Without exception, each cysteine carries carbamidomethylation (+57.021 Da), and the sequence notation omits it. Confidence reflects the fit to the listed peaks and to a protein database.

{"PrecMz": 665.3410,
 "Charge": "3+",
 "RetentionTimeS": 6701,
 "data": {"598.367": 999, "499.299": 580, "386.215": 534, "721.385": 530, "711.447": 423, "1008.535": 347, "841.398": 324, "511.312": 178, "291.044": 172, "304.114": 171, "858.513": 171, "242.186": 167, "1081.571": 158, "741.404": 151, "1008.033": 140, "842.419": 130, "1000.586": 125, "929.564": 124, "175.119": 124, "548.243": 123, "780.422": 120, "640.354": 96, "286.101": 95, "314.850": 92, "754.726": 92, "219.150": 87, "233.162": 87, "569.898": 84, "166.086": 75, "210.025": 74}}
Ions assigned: y_1 = 175.119; b_3-H2O = 286.101; b_3 = 304.114; y_3 = 386.215; y_4 = 499.299; b_5 = 548.243; y_5 = 598.367; y_6 = 711.447; y_14(2+) = 780.422; y_7 = 858.513; y_8 = 929.564; y_9 = 1000.586
Best match: SDTMIMDSIAAFLVLPNR
Probability correct: 0.99
Also possible: none in contention
Modifications: none | Formula: C87H144N22O27S2 | Theoretical neutral mass: 1993.0013 Da | Intensity explained: 55% | Cleavages seen: 11 of 17 | Protein match: Extended synaptotagmin-1 (ESYT1, Q9BSJ8) | Location: 290-307 | Organism: Homo sapiens | Observed mass: 1993.001 Da | Order not fixed by the main ion series: S1-T3, M6-I9, P16-N17

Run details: Taxonomy: Homo sapiens. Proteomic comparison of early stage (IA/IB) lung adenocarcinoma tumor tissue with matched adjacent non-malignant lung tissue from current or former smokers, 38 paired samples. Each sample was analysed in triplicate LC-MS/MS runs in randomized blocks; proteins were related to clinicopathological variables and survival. Recorded for this sample: material: lung tissue; clinical group: lung adenocarcinoma tumor; method: nanoLC-MS/MS, Q Exactive Plus, data-dependent, label-free. For these spectra the fragmentation method was HCD.